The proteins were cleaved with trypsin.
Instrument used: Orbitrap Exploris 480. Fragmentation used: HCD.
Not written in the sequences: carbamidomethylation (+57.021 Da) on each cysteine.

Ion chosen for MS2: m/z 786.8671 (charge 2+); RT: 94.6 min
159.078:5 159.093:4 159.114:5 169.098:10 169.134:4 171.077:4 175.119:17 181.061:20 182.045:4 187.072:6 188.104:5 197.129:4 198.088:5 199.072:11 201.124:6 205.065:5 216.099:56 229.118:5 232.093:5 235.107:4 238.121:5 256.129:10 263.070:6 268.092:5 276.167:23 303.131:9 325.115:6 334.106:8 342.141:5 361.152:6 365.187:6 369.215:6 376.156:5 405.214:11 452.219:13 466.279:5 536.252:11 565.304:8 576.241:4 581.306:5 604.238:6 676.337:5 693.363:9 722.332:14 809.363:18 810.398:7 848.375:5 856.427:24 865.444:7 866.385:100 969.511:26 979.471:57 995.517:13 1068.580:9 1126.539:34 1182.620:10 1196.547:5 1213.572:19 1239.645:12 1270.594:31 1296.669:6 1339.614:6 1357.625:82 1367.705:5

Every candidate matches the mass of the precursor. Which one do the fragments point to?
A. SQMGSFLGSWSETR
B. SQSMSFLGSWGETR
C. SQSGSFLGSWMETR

Option C. Counting the matched b and y ions gives 5 for A, 7 for B and 14 for C.

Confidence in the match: probable
Assigned peaks:
159.09 → immonium W
175.12 → y1
188.10 → a2
198.09 → b2-H2O
199.07 → b2-NH3
216.10 → b2
232.09 → int. SGS
235.11 → int. SF
276.17 → y2
303.13 → b3
342.14 → b4-H2O
405.21 → y3
536.25 → y4
576.24 → b6-H2O
722.33 → y5
809.36 → y6
848.38 → y7-H2O
866.39 → y7
979.47 → y8
1126.54 → y9
1196.55 → y10-NH3
1213.57 → y10
1270.59 → y11
1339.61 → y12-H2O
1357.63 → y12